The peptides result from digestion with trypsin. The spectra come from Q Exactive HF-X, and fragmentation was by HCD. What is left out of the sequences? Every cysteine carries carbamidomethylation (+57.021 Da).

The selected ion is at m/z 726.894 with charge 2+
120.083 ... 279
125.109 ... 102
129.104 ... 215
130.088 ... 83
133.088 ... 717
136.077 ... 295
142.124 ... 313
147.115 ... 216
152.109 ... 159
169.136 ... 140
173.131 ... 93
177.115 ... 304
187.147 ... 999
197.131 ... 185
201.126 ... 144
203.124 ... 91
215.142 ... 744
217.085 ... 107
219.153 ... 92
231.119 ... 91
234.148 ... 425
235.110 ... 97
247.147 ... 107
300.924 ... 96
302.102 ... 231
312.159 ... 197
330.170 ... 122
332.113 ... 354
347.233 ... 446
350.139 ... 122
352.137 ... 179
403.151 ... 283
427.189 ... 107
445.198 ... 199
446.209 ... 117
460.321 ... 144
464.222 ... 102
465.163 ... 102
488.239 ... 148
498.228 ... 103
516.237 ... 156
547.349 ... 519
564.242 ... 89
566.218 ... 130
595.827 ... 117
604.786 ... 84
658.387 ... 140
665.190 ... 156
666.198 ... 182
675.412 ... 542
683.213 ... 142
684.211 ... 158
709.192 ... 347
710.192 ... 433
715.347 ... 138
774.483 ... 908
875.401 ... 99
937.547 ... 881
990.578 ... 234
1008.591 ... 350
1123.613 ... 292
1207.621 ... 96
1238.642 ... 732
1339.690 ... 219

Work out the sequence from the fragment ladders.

For the precursor at m/z 726.894 in charge state 2+, the neutral mass is 1451.773 Da.

y series, C-terminal end first, starting from the mass of water plus a proton (19.018):
y1 147.115: +128.097 = K
y2 234.148: +87.033 = S
y3 347.233: +113.085 = L/I
y4 460.321: +113.088 = L/I
y5 547.349: +87.028 = S
y6 675.412: +128.063 = Q
y7 774.483: +99.071 = V
y8 937.547: +163.064 = Y
y9 1008.591: +71.044 = A
y10 1123.613: +115.022 = D
y11 1238.642: +115.029 = D
y12 1339.690: +101.048 = T
MH+ minus the last y ion: 113.09 = L/I

The b series is read from the N-terminus and starts from a proton (1.007):
b2 215.142: +214.135 = perhaps L/I + T (order unknown)
b3 330.170: +115.028 = D
b4 445.198: +115.028 = D
b5 516.237: +71.039 = A

Spectrum assigned to LTDDAYVQSILSK (calc. 1451.751 Da). The mass differences alone cannot distinguish L from I.

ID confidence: 99%
Assigned peaks: y1-H2O = 129.104, y1-NH3 = 130.088, imm. Y = 136.077, y1 = 147.115, internal SI-CO = 173.131, a2 = 187.147, b2-H2O = 197.131, internal SI = 201.126, b2 = 215.142, internal TD = 217.085, y2 = 234.148, internal AY = 235.110, internal DDA = 302.102, b3-H2O = 312.159, b3 = 330.170, internal TDD = 332.113, y3 = 347.233, internal DAY = 350.139, internal TDDA = 403.151, b4-H2O = 427.189, b4 = 445.198, y4 = 460.321, a5 = 488.239, b5-H2O = 498.228, b5 = 516.237, y5 = 547.349, y6-NH3 = 658.387, y6 = 675.412, y7 = 774.483, y8 = 937.547, y9-H2O = 990.578, y9 = 1008.591, y10 = 1123.613, y11 = 1238.642, y12 = 1339.690